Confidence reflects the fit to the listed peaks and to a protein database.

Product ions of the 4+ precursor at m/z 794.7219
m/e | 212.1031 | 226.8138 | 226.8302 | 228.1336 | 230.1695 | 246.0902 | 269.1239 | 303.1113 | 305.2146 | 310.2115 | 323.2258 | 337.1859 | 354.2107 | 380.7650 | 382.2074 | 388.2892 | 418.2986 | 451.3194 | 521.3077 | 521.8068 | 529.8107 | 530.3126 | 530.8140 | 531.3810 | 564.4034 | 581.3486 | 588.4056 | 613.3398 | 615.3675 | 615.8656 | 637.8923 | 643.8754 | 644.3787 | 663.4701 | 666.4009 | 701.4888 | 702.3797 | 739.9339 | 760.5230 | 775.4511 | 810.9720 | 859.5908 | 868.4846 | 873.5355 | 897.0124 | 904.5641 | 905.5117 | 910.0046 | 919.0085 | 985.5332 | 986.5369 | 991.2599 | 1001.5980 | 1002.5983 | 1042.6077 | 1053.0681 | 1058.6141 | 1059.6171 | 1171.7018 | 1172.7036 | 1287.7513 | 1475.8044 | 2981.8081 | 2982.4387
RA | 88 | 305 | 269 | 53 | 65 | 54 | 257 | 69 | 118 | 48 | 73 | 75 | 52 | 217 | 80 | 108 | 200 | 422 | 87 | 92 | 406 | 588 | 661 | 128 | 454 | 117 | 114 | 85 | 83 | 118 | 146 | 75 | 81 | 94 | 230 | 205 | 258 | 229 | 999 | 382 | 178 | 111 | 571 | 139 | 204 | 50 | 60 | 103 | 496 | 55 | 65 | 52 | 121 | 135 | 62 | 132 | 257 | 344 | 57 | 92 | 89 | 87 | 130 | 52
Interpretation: (tmtpro)-K(tmtpro)YFNLGFAADTPNGLVVPVIK(tmtpro)
P(correct): 50%
Next best: (tmtpro)-K(tmtpro)YFNIGFAADTPNGLVVPVIK(tmtpro), 50%
I/L variants: identical fragment masses.
Precursor neutral mass: 3174.858 Da
Peak annotations (best match):
* 760.52 = y4
* 868.48 = b10++
* 919.01 = b11++
* 564.40 = y2
* 451.32 = y1
* 775.45 = b8++
* 269.12 = internal-PNG
* 666.40 = b6++
* 739.93 = b7++
* 380.77 = y4++
* 810.97 = b9++
* 637.89 = b5++
* 1053.07 = b14++
* 305.21 = tag ion
* 581.35 = b4++
* 859.59 = y5
* 910.00 = b11-H2O++
* 663.47 = y3
* 212.10 = internal-PN
* 382.21 = internal-PNGL
* 228.13 = internal-NL
* 310.21 = internal-PVI

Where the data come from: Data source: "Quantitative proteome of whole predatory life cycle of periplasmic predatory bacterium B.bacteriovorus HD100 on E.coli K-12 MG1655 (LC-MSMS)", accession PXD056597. The specimen is from Bdellovibrio bacteriovorus HD100. Sample conditions: strain: HD100 and K-12 MG1655; material: cell pellet; genotype: wild type; medium: Ca/HEPES buffer. Enzyme: trypsin. What were the spectra measured on? Orbitrap Fusion Lumos.